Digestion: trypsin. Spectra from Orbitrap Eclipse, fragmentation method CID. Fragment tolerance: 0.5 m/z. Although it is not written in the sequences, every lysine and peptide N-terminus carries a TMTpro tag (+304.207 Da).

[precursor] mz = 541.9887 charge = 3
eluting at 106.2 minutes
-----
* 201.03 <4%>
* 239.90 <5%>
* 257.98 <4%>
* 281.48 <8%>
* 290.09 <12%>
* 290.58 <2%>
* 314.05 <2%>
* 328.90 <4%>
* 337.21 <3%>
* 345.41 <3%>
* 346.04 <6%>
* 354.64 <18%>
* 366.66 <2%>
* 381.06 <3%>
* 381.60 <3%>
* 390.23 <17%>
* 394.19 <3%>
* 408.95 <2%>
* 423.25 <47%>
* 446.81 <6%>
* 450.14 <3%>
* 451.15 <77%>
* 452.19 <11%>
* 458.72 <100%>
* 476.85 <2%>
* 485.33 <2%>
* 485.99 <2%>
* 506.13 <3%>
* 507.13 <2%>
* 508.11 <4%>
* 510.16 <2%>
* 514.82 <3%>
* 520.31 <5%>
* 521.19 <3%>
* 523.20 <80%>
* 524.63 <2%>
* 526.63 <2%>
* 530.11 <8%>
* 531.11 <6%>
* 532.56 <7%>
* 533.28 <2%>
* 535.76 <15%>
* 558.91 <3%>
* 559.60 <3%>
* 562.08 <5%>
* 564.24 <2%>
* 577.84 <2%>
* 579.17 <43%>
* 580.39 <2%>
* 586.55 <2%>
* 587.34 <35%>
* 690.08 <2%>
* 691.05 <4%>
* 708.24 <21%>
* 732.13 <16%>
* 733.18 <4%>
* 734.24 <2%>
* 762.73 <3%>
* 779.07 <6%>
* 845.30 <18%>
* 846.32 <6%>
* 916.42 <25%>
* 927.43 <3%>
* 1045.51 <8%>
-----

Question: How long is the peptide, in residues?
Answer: 9 residues long.

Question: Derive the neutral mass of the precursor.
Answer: Taking the proton mass 1.00728 off the m/z and then multiplying by 3 gives 1622.944 Da.

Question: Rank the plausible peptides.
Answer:
* ALDQLAEQK (99%)

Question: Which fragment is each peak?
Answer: 290.09 = y2^2; 354.64 = y3^2; 366.66 = b4^2; 390.23 = y4^2; 423.25 = b5^2; 446.81 = y5^2; 451.15 = y1; 452.19 = y1 13C; 458.72 = b6^2; 523.20 = b7^2; 535.76 = prec-H2O^3; 579.17 = y2; 587.34 = b8^2; 708.24 = y3; 732.13 = b4; 733.18 = b4 13C; 845.30 = b5; 846.32 = b5 13C; 916.42 = b6; 1045.51 = b7

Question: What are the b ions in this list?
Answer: b4, b5, b6, b7 and b8.

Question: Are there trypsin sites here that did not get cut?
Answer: None were missed.

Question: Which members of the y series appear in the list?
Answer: y1, y2, y3, y4 and y5.